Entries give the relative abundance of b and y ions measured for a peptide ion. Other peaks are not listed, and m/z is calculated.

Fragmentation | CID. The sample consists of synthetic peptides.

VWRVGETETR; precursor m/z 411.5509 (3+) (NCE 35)
175.119 32 y1+
203.108 3 y3++
221.632 9 b3++
253.632 32 y4++
271.166 15 b4++
276.167 115 y2+
286.155 62 b2+
318.153 9 y5++
364.198 87 b6++
396.198 28 y7++
405.209 260 y3+
414.722 2 b7++
442.256 37 b3+
474.249 462 y8++
479.243 43 b8++
506.257 96 y4+
529.767 20 b9++
541.325 12 b4+
567.289 999 y9++
598.346 8 b5+
635.299 10 y5+
692.321 18 y6+
727.389 26 b6+
791.389 3 y7+
828.436 6 b7+
957.479 1 b8+

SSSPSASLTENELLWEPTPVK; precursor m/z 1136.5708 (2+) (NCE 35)
343.234 104 y3+
444.282 42 y4+
446.188 19 b5+
517.225 25 b6+
541.334 488 y5+
604.257 17 b7+
606.337 2 y10++
663.359 52 y11++
670.377 899 y6+
717.341 57 b8+
778.404 2 y13++
818.389 39 b9+
834.946 5 y14++
856.456 999 y7+
878.462 3 y15++
947.432 74 b10+
969.540 615 y8+
1061.475 47 b11+
1082.625 336 y9+
1093.055 11 y20++
1190.517 99 b12+
1211.667 145 y10+
1303.601 146 b13+
1325.710 416 y11+
1416.685 252 b14+
1454.753 333 y12+
1555.800 758 y13+
1602.765 514 b15+
1668.884 237 y14+
1731.807 332 b16+
1755.916 372 y15+
1826.953 58 y16+
1828.860 11 b17+
1913.985 32 y17+
1929.908 118 b18+

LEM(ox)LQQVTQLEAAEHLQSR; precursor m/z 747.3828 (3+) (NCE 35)
243.134 53 b2+
252.150 18 y4++
262.151 28 y2+
320.680 27 y5++
385.201 14 y6++
390.169 287 b3+
390.210 287 y3+
420.720 15 y7++
456.238 62 y8++
503.253 200 b4+
503.294 200 y4+
520.760 93 y9++
577.302 106 y10++
631.312 195 b5+
640.353 105 y5+
641.331 160 y11++
691.855 798 y12++
741.389 102 y13++
759.371 44 b6+
769.395 89 y6+
805.418 690 y14++
840.432 110 y7+
858.439 109 b7+
869.427 860 b15++
869.448 860 y15++
911.469 62 y8+
925.969 791 b16++
925.990 791 y16++
959.487 28 b8+
989.999 61 b17++
999.507 999 y17++
1033.515 14 b18++
1040.512 68 y9+
1064.029 30 y18++
1087.545 40 b9+
1153.596 40 y10+
1200.629 9 b10+
1281.655 12 y11+
1329.672 38 b11+
1382.702 15 y12+
1400.709 7 b12+
1471.746 2 b13+
1481.771 2 y13+
1600.789 2 b14+
1609.829 4 y14+

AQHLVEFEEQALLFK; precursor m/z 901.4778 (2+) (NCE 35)
294.181 74 y2+
337.162 175 b3+
407.265 159 y3+
413.216 4 b7++
424.747 6 y7++
450.246 239 b4+
489.269 5 y8++
520.349 74 y4+
542.259 10 b9++
549.314 285 b5+
591.386 69 y5+
606.288 5 b10++
641.807 40 b11++
676.858 12 y11++
678.357 231 b6+
698.349 41 b12++
719.445 88 y6+
733.401 3 y12++
754.891 31 b13++
801.930 999 y13++
825.425 160 b7+
828.425 42 b14++
848.488 195 y7+
865.959 20 y14++
954.468 131 b8+
977.530 217 y8+
1083.510 102 b9+
1124.599 506 y9+
1211.569 96 b10+
1253.641 840 y10+
1282.606 158 b11+
1352.710 929 y11+
1395.690 238 b12+
1465.794 326 y12+
1508.774 177 b13+
1602.853 72 y13+
1655.843 44 b14+

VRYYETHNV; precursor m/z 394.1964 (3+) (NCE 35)
118.086 17 y1+
128.592 1 b2++
185.098 3 y3++
210.124 6 b3++
232.129 29 y2+
235.622 51 y4++
256.177 119 b2+
291.655 186 b4++
300.143 64 y5++
356.177 971 b5++
369.188 68 y3+
406.701 34 b6++
419.240 112 b3+
463.206 97 y7++
470.236 831 y4+
475.230 59 b7++
532.251 999 b8++
541.257 198 y8++
582.303 293 b4+
599.278 329 y5+
711.346 41 b5+
762.342 5 y6+
925.405 1 y7+